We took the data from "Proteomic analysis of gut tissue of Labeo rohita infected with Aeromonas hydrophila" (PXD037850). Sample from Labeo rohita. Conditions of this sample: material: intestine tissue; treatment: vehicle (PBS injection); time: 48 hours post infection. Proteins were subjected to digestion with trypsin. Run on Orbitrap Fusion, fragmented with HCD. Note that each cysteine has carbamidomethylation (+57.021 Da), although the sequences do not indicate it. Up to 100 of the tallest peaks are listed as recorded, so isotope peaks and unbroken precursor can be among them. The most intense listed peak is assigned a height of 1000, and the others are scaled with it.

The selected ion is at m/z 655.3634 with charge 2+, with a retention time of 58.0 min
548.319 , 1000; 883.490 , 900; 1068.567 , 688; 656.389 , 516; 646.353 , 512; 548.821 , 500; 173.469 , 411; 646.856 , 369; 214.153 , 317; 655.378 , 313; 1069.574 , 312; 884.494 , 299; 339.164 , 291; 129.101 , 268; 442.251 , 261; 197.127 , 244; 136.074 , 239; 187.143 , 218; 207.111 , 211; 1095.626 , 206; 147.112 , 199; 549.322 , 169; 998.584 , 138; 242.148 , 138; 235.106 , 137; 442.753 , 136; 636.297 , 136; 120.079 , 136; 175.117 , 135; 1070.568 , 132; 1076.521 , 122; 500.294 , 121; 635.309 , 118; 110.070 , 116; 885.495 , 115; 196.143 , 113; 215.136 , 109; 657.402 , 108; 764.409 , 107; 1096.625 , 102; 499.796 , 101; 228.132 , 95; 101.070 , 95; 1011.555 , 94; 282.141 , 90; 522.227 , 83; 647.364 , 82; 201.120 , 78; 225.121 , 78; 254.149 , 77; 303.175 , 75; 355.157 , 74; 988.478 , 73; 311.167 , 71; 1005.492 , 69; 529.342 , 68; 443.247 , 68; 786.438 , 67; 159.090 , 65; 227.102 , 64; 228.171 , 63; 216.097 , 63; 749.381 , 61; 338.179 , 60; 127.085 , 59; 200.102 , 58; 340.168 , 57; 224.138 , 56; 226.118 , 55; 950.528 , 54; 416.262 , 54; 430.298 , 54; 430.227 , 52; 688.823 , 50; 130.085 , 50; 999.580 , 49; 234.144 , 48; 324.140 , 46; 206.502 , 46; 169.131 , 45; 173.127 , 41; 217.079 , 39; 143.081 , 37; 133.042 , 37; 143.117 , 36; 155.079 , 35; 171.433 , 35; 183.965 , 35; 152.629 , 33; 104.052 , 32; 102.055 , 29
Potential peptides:
1. QLGGAPEQLLQR - secure, 99%
PTMs: none; Elemental formula: C56H96N18O18; Residues whose order the peaks leave open: Q1-L2, G4-A5
Peak identities: 175.117 is y1; 303.175 is y2; 416.262 is y3; 529.342 is y4; 657.402 is y5; 786.438 is y6; 883.490 is y7; 442.251 is y7(2+); 1011.555 is y9; 1068.567 is y10; 242.148 is b2; 224.138 is b2-18; 225.121 is b2-17; 282.141 is b3-17; 338.179 is b4-18; 339.164 is b4-17; 635.309 is b7-18; 636.297 is b7-17; 101.070 is a1; 214.153 is a2; 646.353 is precursor-18(2+); 226.118 is int(GAP); 227.102 is int(PE); 228.132 is int(LGG); 355.157 is int(PEQ); 102.055 is immonium E; 340.168 is b4-17 M+1; 442.753 is y7(2+) M+1; 646.856 is precursor-18(2+) M+1; 884.494 is y7 M+1; 885.495 is y7 M+2; 1069.574 is y10 M+1; 1070.568 is y10 M+2